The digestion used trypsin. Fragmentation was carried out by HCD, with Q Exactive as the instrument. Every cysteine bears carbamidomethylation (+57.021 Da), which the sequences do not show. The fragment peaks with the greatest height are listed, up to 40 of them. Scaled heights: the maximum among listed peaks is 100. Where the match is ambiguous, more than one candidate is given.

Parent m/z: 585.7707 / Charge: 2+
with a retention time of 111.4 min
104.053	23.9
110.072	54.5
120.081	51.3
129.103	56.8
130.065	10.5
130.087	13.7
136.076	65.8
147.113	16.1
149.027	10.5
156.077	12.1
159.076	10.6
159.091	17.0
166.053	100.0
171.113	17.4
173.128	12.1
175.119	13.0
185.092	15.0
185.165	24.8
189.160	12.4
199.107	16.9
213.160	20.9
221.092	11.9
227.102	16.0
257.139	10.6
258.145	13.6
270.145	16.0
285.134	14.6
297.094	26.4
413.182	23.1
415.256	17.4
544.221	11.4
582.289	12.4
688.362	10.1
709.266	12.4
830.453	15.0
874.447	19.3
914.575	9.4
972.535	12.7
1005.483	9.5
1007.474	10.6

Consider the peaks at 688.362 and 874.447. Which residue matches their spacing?
The gap is 186.085, which matches tryptophan (W), residue mass 186.079.

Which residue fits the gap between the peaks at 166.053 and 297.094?
Measured gap 131.041 versus residue mass 131.040: a match to methionine (M).

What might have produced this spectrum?
YGIKPEWMM(ox)
How sure: 99%

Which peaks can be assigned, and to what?
166.053: y1 | 297.094: y2 | 709.266: y5 | 1007.474: y8 | 221.092: b2 | 688.362: b6 | 874.447: b7 | 1005.483: b8 | 413.182: internal PEW | 544.221: internal PEWM | 104.053: imm(M) | 136.076: imm(Y) | 159.091: imm(W)

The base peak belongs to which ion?
m/z 166.053, ion y1, the last residue (M), charge 1+.

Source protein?
Chromodomain-helicase-DNA-binding protein 5 (CHD5, Q8TDI0, Homo sapiens), residues 585 to 593; it is shared, with other genes numbering 33.

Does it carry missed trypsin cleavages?
Missed sites: 0.